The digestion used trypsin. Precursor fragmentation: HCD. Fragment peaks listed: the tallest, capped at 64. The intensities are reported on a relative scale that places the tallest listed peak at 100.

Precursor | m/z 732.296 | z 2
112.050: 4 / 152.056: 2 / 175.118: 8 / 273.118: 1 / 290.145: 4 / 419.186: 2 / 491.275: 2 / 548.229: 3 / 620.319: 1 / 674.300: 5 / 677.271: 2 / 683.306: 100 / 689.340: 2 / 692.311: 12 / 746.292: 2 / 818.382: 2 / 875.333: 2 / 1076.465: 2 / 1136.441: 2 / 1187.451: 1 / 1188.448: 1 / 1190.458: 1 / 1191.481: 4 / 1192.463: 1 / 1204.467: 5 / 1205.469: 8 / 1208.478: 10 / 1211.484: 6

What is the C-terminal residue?
Arginine, written R.

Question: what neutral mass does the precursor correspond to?
With 1.00728 as the proton mass, (m/z − 1.00728) × 2 = 1462.577 Da.

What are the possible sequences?
(tmtpro)-GEES(ph)EEEDR (confident, 99%)

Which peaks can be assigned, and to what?
175.118 y1, 290.145 y2, 419.186 y3, 548.229 y4, 677.271 y5, 491.275 b2, 620.319 b3, 273.118 y2-NH3, 746.292 y6-H3PO4, 875.333 y7-H3PO4, 689.340 b4-H3PO4, 818.382 b5-H3PO4, 1076.465 b7-H3PO4, 1191.481 b8-H3PO4, 683.306 precursor-H3PO4 2+